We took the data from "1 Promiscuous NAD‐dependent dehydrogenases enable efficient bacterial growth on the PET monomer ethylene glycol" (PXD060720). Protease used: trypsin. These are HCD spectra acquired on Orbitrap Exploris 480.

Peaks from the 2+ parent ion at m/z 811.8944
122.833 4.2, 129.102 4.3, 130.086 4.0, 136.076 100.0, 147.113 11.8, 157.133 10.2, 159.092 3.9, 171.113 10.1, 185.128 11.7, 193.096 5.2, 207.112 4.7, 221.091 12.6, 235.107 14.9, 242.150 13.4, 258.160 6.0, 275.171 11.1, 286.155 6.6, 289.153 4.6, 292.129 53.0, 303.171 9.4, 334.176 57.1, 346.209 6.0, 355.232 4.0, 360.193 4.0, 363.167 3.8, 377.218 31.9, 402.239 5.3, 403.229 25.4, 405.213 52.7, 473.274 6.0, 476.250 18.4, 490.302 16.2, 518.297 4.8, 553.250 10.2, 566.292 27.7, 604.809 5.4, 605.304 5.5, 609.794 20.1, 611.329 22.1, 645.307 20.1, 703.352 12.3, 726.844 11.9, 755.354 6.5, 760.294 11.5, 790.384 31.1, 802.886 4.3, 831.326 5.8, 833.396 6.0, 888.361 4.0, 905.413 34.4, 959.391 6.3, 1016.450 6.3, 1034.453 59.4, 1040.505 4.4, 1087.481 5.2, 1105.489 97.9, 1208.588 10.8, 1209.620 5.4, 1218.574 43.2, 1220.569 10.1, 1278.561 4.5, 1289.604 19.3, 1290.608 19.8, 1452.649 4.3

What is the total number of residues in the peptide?
16 residues.

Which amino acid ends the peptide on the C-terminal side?
Lysine [K].

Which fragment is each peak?
129.102 = y1-H2O, 130.086 = y1-NH3, 136.076 = Imm-Y, 147.113 = y1, 157.133 = int AL-CO, 171.113 = b2, 185.128 = int AL, 193.096 = int GY-CO, 207.112 = int YA-CO, 221.091 = int GY, 235.107 = int YA, 275.171 = y3, 292.129 = int GYA, 334.176 = b3, 346.209 = y4, 377.218 = a4, 403.229 = y5, 405.213 = b4, 490.302 = a5, 518.297 = b5, 553.250 = y11 2+, 566.292 = y6, 609.794 = y12 2+, 645.307 = y13 2+, 703.352 = y7, 726.844 = y14 2+, 755.354 = y15 2+, 790.384 = y8, 802.886 = p-H2O 2+, 833.396 = b8, 905.413 = y9, 1016.450 = y10-H2O, 1034.453 = y10, 1087.481 = y11-H2O, 1105.489 = y11, 1218.574 = y12, 1220.569 = b11, 1289.604 = y13, 1290.608 = y13 13C

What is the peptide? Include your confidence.
- IGYALAEDSHYGAGAK [very high, 98%]

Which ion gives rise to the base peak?
You are looking at Imm-Y at m/z 136.076, which corresponds to the immonium ion of tyrosine.

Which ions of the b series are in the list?
b2, b3, b4, b5, b8 and b11.